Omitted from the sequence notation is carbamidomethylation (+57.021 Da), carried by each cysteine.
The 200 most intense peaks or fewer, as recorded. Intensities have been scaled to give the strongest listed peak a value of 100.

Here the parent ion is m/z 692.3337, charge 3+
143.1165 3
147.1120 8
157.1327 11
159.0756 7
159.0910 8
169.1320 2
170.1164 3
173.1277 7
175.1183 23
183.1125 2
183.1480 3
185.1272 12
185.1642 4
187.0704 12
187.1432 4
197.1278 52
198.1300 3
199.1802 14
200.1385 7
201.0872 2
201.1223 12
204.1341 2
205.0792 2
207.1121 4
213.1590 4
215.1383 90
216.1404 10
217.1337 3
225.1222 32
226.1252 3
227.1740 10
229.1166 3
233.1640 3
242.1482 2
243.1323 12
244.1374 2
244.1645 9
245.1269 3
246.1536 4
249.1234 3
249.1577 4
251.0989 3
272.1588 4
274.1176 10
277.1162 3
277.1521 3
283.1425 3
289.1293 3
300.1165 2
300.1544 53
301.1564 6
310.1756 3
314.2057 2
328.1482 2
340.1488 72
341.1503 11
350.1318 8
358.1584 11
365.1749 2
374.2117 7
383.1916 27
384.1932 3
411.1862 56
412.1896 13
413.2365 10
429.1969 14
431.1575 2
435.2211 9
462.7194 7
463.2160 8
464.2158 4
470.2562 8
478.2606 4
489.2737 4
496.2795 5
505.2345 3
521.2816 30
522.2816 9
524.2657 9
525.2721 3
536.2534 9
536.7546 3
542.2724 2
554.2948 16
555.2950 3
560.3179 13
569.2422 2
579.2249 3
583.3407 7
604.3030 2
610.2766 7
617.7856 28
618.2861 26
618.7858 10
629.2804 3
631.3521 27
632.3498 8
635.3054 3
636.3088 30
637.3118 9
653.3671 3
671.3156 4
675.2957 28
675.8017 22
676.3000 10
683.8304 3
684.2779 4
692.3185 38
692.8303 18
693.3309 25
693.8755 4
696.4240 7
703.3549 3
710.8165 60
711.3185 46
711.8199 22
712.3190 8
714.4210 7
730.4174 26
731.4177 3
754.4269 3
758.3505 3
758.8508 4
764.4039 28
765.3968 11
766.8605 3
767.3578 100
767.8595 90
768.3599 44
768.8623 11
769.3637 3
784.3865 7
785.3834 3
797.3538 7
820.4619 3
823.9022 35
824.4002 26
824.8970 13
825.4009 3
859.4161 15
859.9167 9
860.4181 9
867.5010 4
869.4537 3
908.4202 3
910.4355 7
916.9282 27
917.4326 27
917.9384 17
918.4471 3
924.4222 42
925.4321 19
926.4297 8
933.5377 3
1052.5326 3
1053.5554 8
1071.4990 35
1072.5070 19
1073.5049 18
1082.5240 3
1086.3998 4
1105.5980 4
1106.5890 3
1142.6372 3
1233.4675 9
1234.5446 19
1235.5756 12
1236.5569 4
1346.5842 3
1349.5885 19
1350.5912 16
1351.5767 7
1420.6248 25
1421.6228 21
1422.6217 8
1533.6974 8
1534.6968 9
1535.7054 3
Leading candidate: EIDAILADYFCKDFQAR - 0.99
Modifications: only the fixed ones; Molecular formula: C93H139N23O29S; Theoretical neutral mass: 2073.9830 Da; Bond coverage: 15 of 16; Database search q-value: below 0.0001; Measured neutral mass: 2073.979 Da
What each peak is:
175.1183 y1
246.1536 y2
374.2117 y3
521.2816 y4
636.3088 y5
764.4039 y6
924.4222 y7
462.7194 y7^2
1071.4990 y8
536.2534 y8^2
1234.5446 y9
617.7856 y9^2
1349.5885 y10
675.2957 y10^2
1420.6248 y11
710.8165 y11^2
1533.6974 y12
767.3578 y12^2
823.9022 y13^2
859.4161 y14^2
916.9282 y15^2
243.1323 b2
358.1584 b3
429.1969 b4
542.2724 b5
758.3505 y12-H2O^2
758.8508 y12-NH3^2
908.4202 y15-NH3^2
225.1222 b2-H2O
340.1488 b3-H2O
411.1862 b4-H2O
524.2657 b5-H2O
215.1383 a2
157.1327 int. AI-CO
159.0756 int. DA-CO
185.1272 int. AI
187.0704 int. DA
199.1802 int. IL-CO
201.1223 int. ID-CO
227.1740 int. IL
229.1166 int. ID
289.1293 int. CK
300.1544 int. IDA
350.1318 int. ADY
413.2365 int. IDAI
463.2160 int. LADY
216.1404 a2 isotope
226.1252 b2-H2O isotope
244.1374 b2 isotope
301.1564 int. IDA isotope
341.1503 b3-H2O isotope
412.1896 b4-H2O isotope
464.2158 int. LADY isotope
522.2816 y4 isotope
525.2721 b5-H2O isotope
536.7546 y8^2 isotope
618.2861 y9^2 isotope
618.7858 y9^2 2nd isotope
637.3118 y5 isotope
675.8017 y10^2 isotope
676.3000 y10^2 2nd isotope
711.3185 y11^2 isotope
711.8199 y11^2 2nd isotope
712.3190 y11^2 3rd isotope
767.8595 y12^2 isotope
768.3599 y12^2 2nd isotope
768.8623 y12^2 3rd isotope
824.4002 y13^2 isotope
824.8970 y13^2 2nd isotope
825.4009 y13^2 3rd isotope
859.9167 y14^2 isotope
860.4181 y14^2 2nd isotope
917.4326 y15^2 isotope
917.9384 y15^2 2nd isotope
918.4471 y15^2 3rd isotope
925.4321 y7 isotope
926.4297 y7 2nd isotope
1072.5070 y8 isotope
1073.5049 y8 2nd isotope
1350.5912 y10 isotope
1421.6228 y11 isotope
1422.6217 y11 2nd isotope
1534.6968 y12 isotope
1535.7054 y12 2nd isotope

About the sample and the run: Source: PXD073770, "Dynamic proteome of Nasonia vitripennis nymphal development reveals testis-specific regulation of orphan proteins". Species sampled: Nasonia vitripennis. The digest was prepared with trypsin. Run on Q Exactive HF.